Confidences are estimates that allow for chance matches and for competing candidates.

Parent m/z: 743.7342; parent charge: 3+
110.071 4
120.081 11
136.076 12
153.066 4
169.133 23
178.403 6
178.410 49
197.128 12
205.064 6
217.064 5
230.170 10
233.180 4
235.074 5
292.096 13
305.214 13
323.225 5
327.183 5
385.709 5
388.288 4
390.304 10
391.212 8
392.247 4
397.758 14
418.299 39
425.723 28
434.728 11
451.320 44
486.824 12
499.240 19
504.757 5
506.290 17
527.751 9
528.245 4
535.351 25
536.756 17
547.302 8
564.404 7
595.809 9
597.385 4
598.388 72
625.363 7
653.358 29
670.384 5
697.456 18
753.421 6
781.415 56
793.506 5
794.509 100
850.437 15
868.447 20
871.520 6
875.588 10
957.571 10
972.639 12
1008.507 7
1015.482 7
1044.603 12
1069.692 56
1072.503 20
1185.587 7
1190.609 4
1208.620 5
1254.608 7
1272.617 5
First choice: (tmtpro)-SGGFQSM(ox)GLSYPVFK(tmtpro) - 0.99
Mods: a TMTpro tag on the N-terminus, oxidation on M7 and a TMTpro tag on K15; Monoisotopic mass: 2228.1797 Da; Intensity explained: 59%; Bonds covered: 13 of 14; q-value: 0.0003; From protein: ATP-dependent RNA helicase DDX54 (DDX54, Q8TDD1); Residues: 95-109; Protein's organism: Homo sapiens; Residues whose order the peaks leave open: none
Fragment ions: imm(F) (120.081); imm(Y) (136.076); internal PV-CO (169.133); internal PV (197.128); internal M(ox)G (205.064); internal SM(ox)-H2O (217.064); internal SM(ox) (235.074); internal SM(ox)G (292.096); tag ion (305.214); b1+ (392.247); y4++ (397.758); y1+ (451.320); b3+ (506.290); y2+ (598.388); a4+ (625.363); b4+ (653.358); y3+ (697.456); a5+ (753.421); b5+ (781.415); y4+ (794.509); b6-H2O+ (850.437); b6+ (868.447); y5+ (957.571); b8-CH4SO+ (1008.507); b7+ (1015.482); y6+ (1044.603); b8+ (1072.503); b9+ (1185.587); b10-CH4SO+ (1208.620); b10-H2O+ (1254.608); b10+ (1272.617)

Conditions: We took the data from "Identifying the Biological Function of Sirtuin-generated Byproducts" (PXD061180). The sample derives from Homo sapiens. Conditions of this sample: strain: HCT116; material: cell lysate; extract: soluble fraction after 48-58 °C heat gradient; multiplexed treatments: water control, O-acetyl-ADP-ribose, ADP-ribose, nicotinamide, NAD, AMP (1 mM each). Peptides were produced with trypsin as the protease. Instrument and fragmentation method: Orbitrap Fusion Lumos, HCD.